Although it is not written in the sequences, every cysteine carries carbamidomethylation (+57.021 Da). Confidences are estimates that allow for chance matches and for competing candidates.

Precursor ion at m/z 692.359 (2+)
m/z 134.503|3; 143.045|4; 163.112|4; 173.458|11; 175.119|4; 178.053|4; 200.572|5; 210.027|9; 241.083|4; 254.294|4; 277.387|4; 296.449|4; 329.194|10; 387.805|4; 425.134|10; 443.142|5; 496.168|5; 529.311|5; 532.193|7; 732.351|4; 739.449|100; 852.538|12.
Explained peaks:
* 739.45 = y7
* 852.54 = y8
* 329.19 = y3
* 532.19 = b5
* 443.14 = b4-H2O
* 529.31 = y5
* 241.08 = b2-H2O
* 175.12 = y1
Candidates, best first:
1. EEDSAIPITVPGR [probable, 90%]
Chemical formula: C59H98N16O22
Theoretical neutral mass: 1382.7042 Da
Matched intensity: 66%
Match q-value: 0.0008
Measured neutral mass: 1382.703 Da

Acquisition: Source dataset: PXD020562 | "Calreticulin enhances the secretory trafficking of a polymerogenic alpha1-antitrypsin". The sample comes from Homo sapiens. Sample conditions: strain: Huh7.5; material: hepatoma cells; treatment: transfected with eYFP-ATZ; extract: GFP-Trap pull-down of eYFP-ATZ. Peptides were generated by digestion with trypsin. Ion dissociation was performed by HCD.